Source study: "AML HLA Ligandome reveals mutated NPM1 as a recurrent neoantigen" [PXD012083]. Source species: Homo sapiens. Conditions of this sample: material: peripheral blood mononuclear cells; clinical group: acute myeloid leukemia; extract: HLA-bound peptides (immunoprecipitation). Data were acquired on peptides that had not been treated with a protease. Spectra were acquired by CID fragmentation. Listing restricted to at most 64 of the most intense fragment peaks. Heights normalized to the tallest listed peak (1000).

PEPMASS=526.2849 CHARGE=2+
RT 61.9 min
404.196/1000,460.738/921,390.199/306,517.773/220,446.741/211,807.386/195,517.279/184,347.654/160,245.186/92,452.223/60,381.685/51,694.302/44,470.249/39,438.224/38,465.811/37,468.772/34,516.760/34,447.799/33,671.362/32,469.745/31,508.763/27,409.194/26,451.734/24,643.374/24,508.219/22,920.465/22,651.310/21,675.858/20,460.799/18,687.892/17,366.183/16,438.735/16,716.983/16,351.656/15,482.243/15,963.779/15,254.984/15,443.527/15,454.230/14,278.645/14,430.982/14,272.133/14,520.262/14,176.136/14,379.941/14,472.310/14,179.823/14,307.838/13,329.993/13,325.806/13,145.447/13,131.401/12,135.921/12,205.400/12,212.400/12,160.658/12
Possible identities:
1. DRHNGNILL	99%
Monoisotopic mass: 1050.5570 Da | Precursor mass error: -1.7 ppm | Share of listed intensity explained: 71% | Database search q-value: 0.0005 | Taxon: Homo sapiens | Neutral mass: 1050.555 Da | Residues whose order the peaks leave open: N4-G5
Annotation:
y2: 245.186
b2: 272.133
b6^2+: 347.654
b7^2+: 404.196
b3: 409.194
b8-18^2+: 451.734
b8-17^2+: 452.223
b8^2+: 460.738
y8^2+: 468.772
y4: 472.310
parent-18^2+: 517.279
parent-17^2+: 517.773
y6: 643.374
b6: 694.302
b7: 807.386
b8: 920.465